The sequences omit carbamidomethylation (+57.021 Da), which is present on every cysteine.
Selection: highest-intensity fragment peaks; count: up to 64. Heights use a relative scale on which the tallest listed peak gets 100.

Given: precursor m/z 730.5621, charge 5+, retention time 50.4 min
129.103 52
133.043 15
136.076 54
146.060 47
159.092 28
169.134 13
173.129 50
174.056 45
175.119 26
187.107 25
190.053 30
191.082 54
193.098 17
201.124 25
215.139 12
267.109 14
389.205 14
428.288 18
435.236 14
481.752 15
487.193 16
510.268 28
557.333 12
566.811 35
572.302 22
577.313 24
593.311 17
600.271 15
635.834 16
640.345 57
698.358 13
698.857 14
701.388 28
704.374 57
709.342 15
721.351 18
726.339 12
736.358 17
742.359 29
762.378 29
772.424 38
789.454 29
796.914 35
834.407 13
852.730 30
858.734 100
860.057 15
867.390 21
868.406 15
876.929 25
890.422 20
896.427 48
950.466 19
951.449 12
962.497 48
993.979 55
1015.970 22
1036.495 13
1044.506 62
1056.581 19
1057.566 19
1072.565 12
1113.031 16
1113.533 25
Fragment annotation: 858.73 is y21+++; 1044.51 is y17++; 704.37 is y11++; 640.35 is y10++; 993.98 is y16++; 136.08 is Imm-Y; 173.13 is a2; 962.50 is b9; 896.43 is y22+++; 772.42 is b8; 566.81 is b11++; 796.91 is y13++; 742.36 is y18+++; 701.39 is b7; 510.27 is y8++; 159.09 is Imm-W; 175.12 is y1; 1113.53 is y18++ isotope; 201.12 is b2; 876.93 is y14++; 950.47 is y15++; 1057.57 is b10-H2O; 428.29 is b4; 1113.03 is y18++; 487.19 is int. GYEH; 481.75 is b9++; 133.04 is Imm-C(cam); 389.21 is y6++; 267.11 is int. EH; 435.24 is y3; 557.33 is b5
Candidate: SLKVESGAW[+3.9949]IGYEHTSFCGQQFILERGEYPR [0.90]
Mods: oxidation to kynurenine on W9
Formula: C163H242N44O50S
Bonds covered: 20 of 30
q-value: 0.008
From protein: Beta-crystallin A3 (CRYBA1, P05813)
Position in protein: 65-95
Protein's organism: Homo sapiens
Stretches of unproven order: S1-L2, K3-V4, S6-G7, Y12-E13, G19-Q20, F22-I23, L24-E25, R26-E28, Y29-P30

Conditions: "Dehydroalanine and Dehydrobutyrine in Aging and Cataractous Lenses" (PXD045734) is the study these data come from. This one is from Homo sapiens. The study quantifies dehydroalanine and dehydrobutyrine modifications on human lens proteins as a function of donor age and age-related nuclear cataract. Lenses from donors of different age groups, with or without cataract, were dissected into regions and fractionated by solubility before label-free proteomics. The sample: material: lens fiber cells; extract: urea-soluble fraction; lens region: inner nucleus. Cleaved with trypsin. Precursors were fragmented using HCD; instrument: Q Exactive.